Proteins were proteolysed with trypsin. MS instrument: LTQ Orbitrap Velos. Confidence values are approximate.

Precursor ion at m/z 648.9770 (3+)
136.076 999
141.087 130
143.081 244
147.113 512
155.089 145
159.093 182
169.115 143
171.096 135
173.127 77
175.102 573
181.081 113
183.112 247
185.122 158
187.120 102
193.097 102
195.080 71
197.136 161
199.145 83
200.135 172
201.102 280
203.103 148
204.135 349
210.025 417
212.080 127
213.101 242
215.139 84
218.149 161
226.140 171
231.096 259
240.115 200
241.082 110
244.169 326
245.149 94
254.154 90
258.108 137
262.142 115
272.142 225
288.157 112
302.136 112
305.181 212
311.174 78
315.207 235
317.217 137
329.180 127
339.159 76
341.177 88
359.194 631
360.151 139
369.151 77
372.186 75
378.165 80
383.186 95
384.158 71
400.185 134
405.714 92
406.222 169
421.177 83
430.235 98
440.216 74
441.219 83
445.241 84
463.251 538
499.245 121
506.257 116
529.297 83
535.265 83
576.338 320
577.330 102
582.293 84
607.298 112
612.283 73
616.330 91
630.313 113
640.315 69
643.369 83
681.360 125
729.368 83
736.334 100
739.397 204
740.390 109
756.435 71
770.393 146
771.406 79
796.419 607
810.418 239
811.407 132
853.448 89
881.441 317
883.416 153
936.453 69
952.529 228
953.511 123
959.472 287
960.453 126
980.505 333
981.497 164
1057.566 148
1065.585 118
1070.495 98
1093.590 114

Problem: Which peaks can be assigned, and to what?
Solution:
mz,ion
147.113,y_1
218.149,y_2
305.181,y_3
406.222,y_4
463.251,y_5
576.338,y_6
739.397,y_7
796.419,y_8
959.472,y_9
143.081,b_2
400.185,b_5
499.245,b_6
288.157,y_3-NH3
445.241,y_5-H2O
1070.495,y_10-NH3
535.265,y_10-H2O^2
582.293,b_7-H2O
372.186,a_5
258.108,internal-EAG
329.180,internal-AGVT
359.194,internal-LGTS
384.158,internal-YGY
136.076,imm(Y)

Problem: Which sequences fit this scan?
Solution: AAEAGVTEEQYGYLGTSAK
Certainty: 99%

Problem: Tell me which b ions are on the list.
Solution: b2, b5 and b6.

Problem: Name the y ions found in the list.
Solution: y1, y2, y3, y4, y5, y6, y7, y8 and y9.